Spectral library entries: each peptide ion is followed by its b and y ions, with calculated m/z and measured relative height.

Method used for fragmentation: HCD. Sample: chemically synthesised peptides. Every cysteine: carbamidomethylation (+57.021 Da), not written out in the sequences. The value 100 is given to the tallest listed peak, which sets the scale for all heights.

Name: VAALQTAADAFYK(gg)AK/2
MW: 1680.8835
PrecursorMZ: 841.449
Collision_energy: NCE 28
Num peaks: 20
147.11 5 y1
171.11 10 b2
218.15 5 y2
242.15 42 b3
355.23 11 b4
460.29 8 y3
483.29 7 b5
584.34 6 b6
623.35 10 y4
664.34 5 y11^2+
720.88 4 y12^2+
756.40 7 y13^2+
770.42 8 y5
841.44 100 b9
956.48 21 y7
1027.52 38 y8
1098.56 36 y9
1199.61 54 y10
1327.66 28 y11
1440.75 3 y12

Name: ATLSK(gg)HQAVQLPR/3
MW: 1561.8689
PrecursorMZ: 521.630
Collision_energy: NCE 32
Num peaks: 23
173.09 31 b2
175.12 6 y1
257.16 2 y4^2+
272.17 25 y2
306.70 3 y5^2+
373.21 1 b4
376.71 2 b6^2+
385.26 20 y3
440.74 2 b7^2+
474.77 38 y8^2+
476.25 4 b8^2+
513.31 55 y4
595.84 27 y9^2+
612.38 41 y5
639.36 100 y10^2+
683.42 51 y6
695.90 81 y11^2+
746.42 21 y12^2+
752.40 3 b6
811.48 47 y7
880.46 3 b7
948.54 42 y8
951.50 2 b8

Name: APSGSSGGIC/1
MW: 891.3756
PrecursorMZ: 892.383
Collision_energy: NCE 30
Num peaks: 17
169.10 23 b2
179.05 53 y1
256.13 10 b3
292.13 22 y2
313.15 12 b4
349.15 9 y3
400.18 35 b5
406.18 15 y4
487.21 23 b6
493.21 22 y5
544.24 27 b7
580.24 8 y6
601.26 70 b8
637.26 17 y7
714.34 100 b9
724.29 17 y8
821.35 62 y9

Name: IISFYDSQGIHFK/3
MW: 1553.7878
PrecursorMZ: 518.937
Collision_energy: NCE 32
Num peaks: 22
147.11 14 y1
227.18 40 b2
294.18 35 y2
314.21 6 b3
408.72 9 y7^2+
431.24 58 y3
461.28 1 b4
466.24 6 y8^2+
544.32 8 y4
547.77 48 y9^2+
601.35 55 y5
621.30 21 y10^2+
624.34 1 b5
664.82 43 y11^2+
721.36 8 y12^2+
729.40 16 y6
739.37 3 b6
816.44 65 y7
931.46 94 y8
1094.53 100 y9
1241.59 6 y10
1328.63 5 y11

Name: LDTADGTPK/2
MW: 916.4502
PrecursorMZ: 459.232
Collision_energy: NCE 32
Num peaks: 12
147.11 7 y1
229.12 56 b2
244.17 100 y2
294.65 2 y6^2+
330.17 6 b3
345.21 5 y3
402.23 25 y4
517.26 34 y5
573.25 1 b6
588.30 34 y6
689.35 79 y7
804.37 67 y8

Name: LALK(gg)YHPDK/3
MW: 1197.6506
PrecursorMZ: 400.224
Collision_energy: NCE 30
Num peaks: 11
147.11 19 y1
180.10 1 y3^2+
185.13 26 b2
262.14 17 y2
359.19 100 y3
451.23 15 y6^2+
496.25 18 y4
507.77 31 y7^2+
659.31 43 y5
901.45 32 y6
1014.54 2 y7

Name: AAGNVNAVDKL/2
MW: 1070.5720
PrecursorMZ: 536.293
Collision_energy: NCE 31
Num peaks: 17
132.10 21 y1
143.08 65 b2
200.10 13 b3
260.20 36 y2
314.15 18 b4
375.22 44 y3
413.21 18 b5
436.75 5 y8^2+
465.26 12 y9^2+
474.29 19 y4
500.77 6 y10^2+
659.37 87 y6
758.44 55 y7
872.48 18 y8
929.51 100 y9
940.48 10 b10
1000.54 9 y10

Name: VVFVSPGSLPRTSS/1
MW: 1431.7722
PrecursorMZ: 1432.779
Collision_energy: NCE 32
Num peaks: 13
199.14 42 b2
346.21 67 b3
445.28 27 b4
532.31 36 b5
547.28 100 y5
747.40 16 y7
773.42 10 b8
886.50 20 b9
901.47 79 y9
988.51 26 y10
1139.66 25 b11
1240.70 21 b12
1327.74 31 b13

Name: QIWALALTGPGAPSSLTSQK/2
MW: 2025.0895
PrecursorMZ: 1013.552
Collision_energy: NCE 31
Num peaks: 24
147.11 10 y1
242.15 21 b2
275.17 2 y2
362.20 11 y3
428.23 18 b3
463.25 22 y4
499.27 40 b4
576.34 3 y5
612.35 22 b5
663.37 12 y6
683.39 39 b6
750.40 3 y7
796.47 16 b7
847.45 100 y8
897.52 8 b8
918.49 12 y9
975.51 9 y10
1072.56 82 y11
1129.58 93 y12
1230.63 63 y13
1343.72 32 y14
1414.75 31 y15
1527.84 8 y16
1598.87 3 y17

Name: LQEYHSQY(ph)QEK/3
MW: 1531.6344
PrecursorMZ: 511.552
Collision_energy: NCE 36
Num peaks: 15
147.11 32 y1
242.15 19 b2
276.16 17 y2
371.19 3 b3
404.21 9 y3
500.20 69 y7^2+
581.73 19 y8^2+
629.25 7 b9^2+
646.25 10 y9^2+
647.24 30 y4
693.77 3 b10^2+
710.28 4 y10^2+
775.30 14 y5
862.33 100 y6
1162.46 7 y8

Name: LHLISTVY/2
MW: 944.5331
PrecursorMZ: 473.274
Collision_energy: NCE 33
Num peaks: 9
182.08 100 y1
251.15 43 b2
281.15 8 y2
364.23 57 b3
477.32 22 b4
564.35 5 b5
665.40 15 b6
764.47 4 b7
832.46 3 y7

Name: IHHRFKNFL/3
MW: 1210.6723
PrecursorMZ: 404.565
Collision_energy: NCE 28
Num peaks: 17
132.10 23 y1
251.15 46 b2
279.17 10 y2
346.19 3 b5^2+
388.21 3 b3
393.21 7 y3
410.24 4 b6^2+
412.74 2 y6^2+
467.26 15 b7^2+
481.27 82 y7^2+
540.80 21 b8^2+
544.31 2 b4
549.80 100 y8^2+
668.38 3 y5
819.47 3 b6
824.48 8 y6
961.54 10 y7

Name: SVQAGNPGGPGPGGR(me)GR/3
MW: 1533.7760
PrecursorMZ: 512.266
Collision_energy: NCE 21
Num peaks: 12
187.11 23 b2
315.17 15 b3
386.20 8 b4
412.73 1 y9^2+
441.24 2 y10^2+
443.22 1 b5
489.77 35 y11^2+
546.79 7 y12^2+
557.27 3 b6
575.30 48 y13^2+
610.82 71 y14^2+
674.85 100 y15^2+